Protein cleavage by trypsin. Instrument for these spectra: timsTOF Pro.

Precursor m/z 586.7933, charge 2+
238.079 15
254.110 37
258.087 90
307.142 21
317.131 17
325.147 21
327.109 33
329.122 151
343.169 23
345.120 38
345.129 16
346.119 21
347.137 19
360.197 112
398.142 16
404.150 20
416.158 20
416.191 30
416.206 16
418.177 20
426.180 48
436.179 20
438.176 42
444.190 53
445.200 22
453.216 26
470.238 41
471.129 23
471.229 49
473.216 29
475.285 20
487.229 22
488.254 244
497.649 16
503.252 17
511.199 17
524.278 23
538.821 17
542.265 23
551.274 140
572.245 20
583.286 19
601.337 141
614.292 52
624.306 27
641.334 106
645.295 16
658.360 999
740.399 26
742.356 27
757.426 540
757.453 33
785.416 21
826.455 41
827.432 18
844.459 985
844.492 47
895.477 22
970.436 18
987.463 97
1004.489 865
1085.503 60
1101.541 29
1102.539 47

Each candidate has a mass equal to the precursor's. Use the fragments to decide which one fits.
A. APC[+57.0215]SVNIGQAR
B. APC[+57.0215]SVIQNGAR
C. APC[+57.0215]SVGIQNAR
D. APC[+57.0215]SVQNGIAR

C, that is, APC[+57.0215]SVGIQNAR.

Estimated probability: 99%
Peak annotations:
258.087,int PC[+57.0215]
327.109,int PC[+57.0215]S-H2O
329.122,b3
343.169,y3-NH3
345.120,int PC[+57.0215]S
347.137,int C[+57.0215]SV
360.197,y3
398.142,b4-H2O
416.158,b4
444.190,int PC[+57.0215]SV
471.229,y4-NH3
488.254,y4
542.265,y10-H2O++
551.274,y10++
572.245,b6
601.337,y5
614.292,int PC[+57.0215]SVGI
641.334,y6-NH3
658.360,y6
740.399,y7-NH3
757.426,y7
826.455,y8-H2O
827.432,y8-NH3
844.459,y8
987.463,y9-NH3
1004.489,y9
1101.541,y10